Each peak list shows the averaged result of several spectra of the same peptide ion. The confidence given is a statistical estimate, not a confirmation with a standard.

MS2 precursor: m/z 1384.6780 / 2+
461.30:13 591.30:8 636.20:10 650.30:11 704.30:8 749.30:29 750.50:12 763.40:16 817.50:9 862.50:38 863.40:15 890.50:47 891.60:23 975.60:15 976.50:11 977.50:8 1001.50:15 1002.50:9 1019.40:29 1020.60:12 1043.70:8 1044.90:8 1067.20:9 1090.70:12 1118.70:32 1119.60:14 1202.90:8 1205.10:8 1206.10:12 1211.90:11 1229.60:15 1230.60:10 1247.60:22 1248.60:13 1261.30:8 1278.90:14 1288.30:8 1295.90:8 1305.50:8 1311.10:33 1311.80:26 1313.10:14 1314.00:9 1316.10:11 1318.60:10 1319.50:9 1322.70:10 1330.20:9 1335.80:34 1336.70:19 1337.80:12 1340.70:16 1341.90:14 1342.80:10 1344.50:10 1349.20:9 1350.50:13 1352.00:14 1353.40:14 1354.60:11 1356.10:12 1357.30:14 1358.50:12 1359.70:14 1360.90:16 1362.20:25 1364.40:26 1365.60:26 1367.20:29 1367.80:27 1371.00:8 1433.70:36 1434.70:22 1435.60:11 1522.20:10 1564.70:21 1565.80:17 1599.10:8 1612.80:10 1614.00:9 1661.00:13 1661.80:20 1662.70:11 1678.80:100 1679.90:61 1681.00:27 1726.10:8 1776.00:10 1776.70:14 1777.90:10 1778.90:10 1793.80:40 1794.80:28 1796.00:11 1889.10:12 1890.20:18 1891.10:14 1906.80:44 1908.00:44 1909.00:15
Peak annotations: y3 +WKK (461.30), y7 (890.50), y8 +E (1019.40), y9 +V (1118.70), y10 +E (1247.60), y12 +GE (1433.70), y13 +M (1564.70), y14 +N (1678.80), y15 +D (1793.80), y16 +L (1906.80), y18(2+) +LI (1067.20), y20(2+) +FE (1205.10), b6 (749.30), b7 +I (862.50), b8 +L (975.60), b9 +D (1090.70), b11 +NM (1335.80), y10-H2O (1229.60), b11-NH3 (1318.60), y8-H2O or y17-H2O(2+) (1001.50), b7 13C (863.40), y7 13C (891.60), b8 13C (976.50), y8 13C (1020.60), y9 13C (1119.60), y10 13C (1248.60), b11-NH3 13C (1319.50), b11 13C (1336.70), y12 13C (1434.70), y13 13C (1565.80), y14 13C (1679.90), y15 13C (1794.80), y16 13C (1908.00)
Plausible peptides: {"VIFFELILDNMGEEVEGQEDWKK": 0.99}
Mods: none | Share of listed intensity explained: 49% | From protein: Transmembrane emp24 domain-containing protein 5 (Tmed5, Q6AXN3) | Order taken from the database: V1-F3, F4-E5, G12-E13, G17-D20, W21-K23

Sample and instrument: Source organism: Rattus norvegicus. The fragmentation method was CID. Fragment masses are of low resolution, good to about 0.5 m/z.